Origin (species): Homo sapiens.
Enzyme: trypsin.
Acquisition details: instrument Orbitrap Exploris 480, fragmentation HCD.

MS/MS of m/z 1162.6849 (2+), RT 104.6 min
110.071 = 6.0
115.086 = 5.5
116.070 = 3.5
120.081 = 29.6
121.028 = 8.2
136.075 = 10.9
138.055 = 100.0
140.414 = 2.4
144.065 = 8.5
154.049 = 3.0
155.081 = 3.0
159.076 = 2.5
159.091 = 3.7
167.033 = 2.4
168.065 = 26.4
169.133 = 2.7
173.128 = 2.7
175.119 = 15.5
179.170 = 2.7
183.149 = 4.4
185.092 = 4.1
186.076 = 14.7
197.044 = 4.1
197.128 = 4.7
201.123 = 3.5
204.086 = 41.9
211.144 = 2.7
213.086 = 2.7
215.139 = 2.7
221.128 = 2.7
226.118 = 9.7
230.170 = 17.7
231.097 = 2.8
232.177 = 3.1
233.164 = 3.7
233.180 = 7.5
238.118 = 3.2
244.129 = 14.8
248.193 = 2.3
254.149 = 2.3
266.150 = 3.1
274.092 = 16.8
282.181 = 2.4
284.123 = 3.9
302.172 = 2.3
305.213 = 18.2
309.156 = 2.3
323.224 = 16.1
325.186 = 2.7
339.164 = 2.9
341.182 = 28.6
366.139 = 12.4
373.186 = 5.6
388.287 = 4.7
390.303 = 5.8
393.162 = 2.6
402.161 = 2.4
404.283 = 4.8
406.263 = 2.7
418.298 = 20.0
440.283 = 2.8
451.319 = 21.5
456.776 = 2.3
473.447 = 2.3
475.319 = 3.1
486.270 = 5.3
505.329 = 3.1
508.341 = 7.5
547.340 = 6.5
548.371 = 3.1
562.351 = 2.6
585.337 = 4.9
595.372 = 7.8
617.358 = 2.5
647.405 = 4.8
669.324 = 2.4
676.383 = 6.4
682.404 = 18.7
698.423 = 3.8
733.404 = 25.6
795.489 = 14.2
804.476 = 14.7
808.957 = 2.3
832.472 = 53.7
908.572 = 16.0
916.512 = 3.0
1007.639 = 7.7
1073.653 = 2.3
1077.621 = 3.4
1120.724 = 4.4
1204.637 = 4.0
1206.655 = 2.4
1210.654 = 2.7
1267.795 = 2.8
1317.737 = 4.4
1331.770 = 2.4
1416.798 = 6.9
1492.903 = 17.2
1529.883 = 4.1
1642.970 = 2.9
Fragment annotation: 451.32 y1 +K[+304.2071]; 508.34 y2 +G; 595.37 y3 +S; 682.40 y4 +S; 795.49 y5 +I; 908.57 y6 +L; 1007.64 y7 +V; 1120.72 y8 +L; 1267.80 y9 +F; 698.42 y10++ +Q; 1492.90 y11 +P; 418.30 b1 +[+304.2071]-I; 547.34 b2 +E; 676.38 b3 +E; 733.40 b4 +G; 832.47 b5 +V; 1317.74 b9; 1416.80 b10 +V; 1529.88 b11 +L; 1642.97 b12 +I; 390.30 a1; 804.48 a5; 254.15 int. GVP; 325.19 int. VPQ; 373.19 int. PQF; 486.27 int. PQFL; 585.34 int. PQFLV; 120.08 immonium F; 305.21 intact tag
Proposed peptide: [+304.2071]-IEEGVPQFLVLISSGK[+304.2071], near certain, 99%
Theoretical neutral mass: 2323.3648 Da | Share of listed intensity explained: 40% | Bonds covered: 15 of 15 | Neutral mass: 2323.355 Da | Order taken from the database: none